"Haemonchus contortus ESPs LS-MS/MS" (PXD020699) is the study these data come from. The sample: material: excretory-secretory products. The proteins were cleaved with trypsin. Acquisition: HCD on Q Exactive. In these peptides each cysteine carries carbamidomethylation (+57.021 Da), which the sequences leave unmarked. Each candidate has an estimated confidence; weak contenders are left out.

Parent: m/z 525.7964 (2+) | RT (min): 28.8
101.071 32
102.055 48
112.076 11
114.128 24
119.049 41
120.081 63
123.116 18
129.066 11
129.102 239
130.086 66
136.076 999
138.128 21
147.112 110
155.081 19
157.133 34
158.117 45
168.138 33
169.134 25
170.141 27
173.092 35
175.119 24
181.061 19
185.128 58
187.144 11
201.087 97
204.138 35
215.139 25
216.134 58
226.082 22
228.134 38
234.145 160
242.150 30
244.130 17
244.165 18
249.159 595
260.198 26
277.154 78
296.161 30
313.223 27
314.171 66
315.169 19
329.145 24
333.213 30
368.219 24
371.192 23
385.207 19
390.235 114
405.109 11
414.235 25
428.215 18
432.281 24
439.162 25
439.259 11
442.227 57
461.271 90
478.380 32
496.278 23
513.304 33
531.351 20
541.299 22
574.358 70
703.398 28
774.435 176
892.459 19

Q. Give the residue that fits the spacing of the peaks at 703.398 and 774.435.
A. Spacing 71.037 -> alanine (A), residue mass 71.037.

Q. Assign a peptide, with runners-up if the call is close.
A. YIAELAGVSK (almost certain)

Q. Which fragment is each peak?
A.
147.112,y1
234.145,y2
333.213,y3
390.235,y4
461.271,y5
574.358,y6
703.398,y7
774.435,y8
277.154,b2
129.102,y1-H2O
130.086,y1-NH3
216.134,y2-H2O
249.159,a2
101.071,AG-CO internal
129.066,AG internal
157.133,IA-CO internal
173.092,AE-CO internal
185.128,IA internal
201.087,AE internal
228.134,AGV internal
242.150,LAG internal
244.130,GVS internal
296.161,IAE-H2O internal
314.171,IAE internal
371.192,ELAG internal
385.207,AELA internal
102.055,imm. E
136.076,imm. Y

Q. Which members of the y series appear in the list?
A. y1, y2, y3, y4, y5, y6, y7 and y8.